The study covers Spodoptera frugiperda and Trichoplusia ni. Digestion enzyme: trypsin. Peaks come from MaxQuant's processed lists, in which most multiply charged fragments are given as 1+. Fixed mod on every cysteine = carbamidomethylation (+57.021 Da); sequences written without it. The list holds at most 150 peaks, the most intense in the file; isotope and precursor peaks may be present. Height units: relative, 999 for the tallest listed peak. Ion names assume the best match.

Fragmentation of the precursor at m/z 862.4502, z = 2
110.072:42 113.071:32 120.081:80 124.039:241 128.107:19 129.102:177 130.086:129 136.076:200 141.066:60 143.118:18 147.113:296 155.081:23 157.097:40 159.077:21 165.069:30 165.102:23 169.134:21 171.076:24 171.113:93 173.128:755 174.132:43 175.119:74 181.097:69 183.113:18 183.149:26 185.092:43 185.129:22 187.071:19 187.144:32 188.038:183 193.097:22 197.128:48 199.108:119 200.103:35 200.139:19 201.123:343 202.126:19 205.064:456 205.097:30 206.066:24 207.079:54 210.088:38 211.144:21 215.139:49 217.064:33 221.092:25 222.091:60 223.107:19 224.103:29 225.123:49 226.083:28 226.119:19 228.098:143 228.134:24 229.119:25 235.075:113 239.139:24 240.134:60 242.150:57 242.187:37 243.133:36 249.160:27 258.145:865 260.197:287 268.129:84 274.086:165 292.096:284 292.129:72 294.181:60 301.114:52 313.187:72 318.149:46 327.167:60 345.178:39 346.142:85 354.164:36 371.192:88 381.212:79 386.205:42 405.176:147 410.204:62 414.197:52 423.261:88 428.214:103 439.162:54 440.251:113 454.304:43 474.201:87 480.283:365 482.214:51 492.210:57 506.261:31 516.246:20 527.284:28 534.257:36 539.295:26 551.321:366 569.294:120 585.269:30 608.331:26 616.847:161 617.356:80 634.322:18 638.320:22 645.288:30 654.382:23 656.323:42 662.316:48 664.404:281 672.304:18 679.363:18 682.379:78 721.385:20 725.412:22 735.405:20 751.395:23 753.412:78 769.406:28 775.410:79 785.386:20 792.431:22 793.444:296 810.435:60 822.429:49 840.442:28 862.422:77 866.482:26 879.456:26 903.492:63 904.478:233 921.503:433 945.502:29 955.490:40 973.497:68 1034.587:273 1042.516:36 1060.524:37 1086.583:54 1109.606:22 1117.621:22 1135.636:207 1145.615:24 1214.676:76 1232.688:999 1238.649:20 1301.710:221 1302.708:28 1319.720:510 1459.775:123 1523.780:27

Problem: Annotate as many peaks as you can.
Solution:
- 1232.688: y11
- 258.145: b3
- 173.128: a2
- 1319.720: y12
- 205.064: int GM(ox)
- 921.503: y8
- 551.321: y5
- 480.283: y4
- 201.123: b2
- 147.113: y1
- 793.444: y7
- 260.197: y2
- 292.096: int GM(ox)S
- 664.404: y6
- 1034.587: y9
- 904.478: y8-NH3
- 1301.710: y12-H2O
- 1135.636: y10
- 136.076: imm Y
- 129.102: y1-H2O
- 274.086: int GM(ox)S-H2O
- 616.847: y11²⁺
- 405.176: b4
- 130.086: y1-NH3
- 1459.775: y14-CH4SO
- 569.294: int PTIQE
- 199.108: int PT
- 235.075: int M(ox)S
- 440.251: int PTIQ
- 428.214: b5-CH4SO
- 171.113: int LG
- 371.192: int IQE
- 423.261: y3
- 474.201: b5-H2O
- 682.379: int PTIQEL
- 1214.676: y11-H2O
- 292.129: int AGY
- 181.097: int PT-H2O
- 903.492: y8-H2O
- 240.134: b3-H2O
- 242.150: int IQ
- 492.210: b5
- 207.079: int M(ox)S-CO
- 225.123: int EL-H2O
- 215.139: int TI
- 197.128: int TI-H2O
- 318.149: int LGM(ox)
- 174.132: a2+i
- 185.092: int SP
- 157.097: int SP-CO
- 242.187: y2-H2O
- 243.133: int EL
- 217.064: int M(ox)S-H2O
- 187.144: int TI-CO
- 1302.708: y12-H2O+i
- 1523.780: y14
- 608.331: y11-NH3²⁺
- 221.092: int GY
- 206.066: int GM(ox)+i
- 185.129: int LA
- 193.097: int GY-CO
- 1117.621: y10-H2O
- 785.386: b8-H2O
- 202.126: b2+i
- 672.304: b7-H2O
- 143.118: int LG-CO
- 183.113: b2-H2O

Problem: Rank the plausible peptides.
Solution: SLGM(ox)SPTIQELAGYLK 0.99

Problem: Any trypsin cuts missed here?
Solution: None were missed.

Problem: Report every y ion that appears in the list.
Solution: y1, y2, y3, y4, y5, y6, y7, y8, y9, y10, y11, y12 and y14.

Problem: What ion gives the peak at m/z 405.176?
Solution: Ion: b4. m/z: 405.176. Corresponds to the first 4 residues (SLGM), charge 1+.

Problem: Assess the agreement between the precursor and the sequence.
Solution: Taking 862.4504 as the calculated m/z, the error equals -0.2 ppm.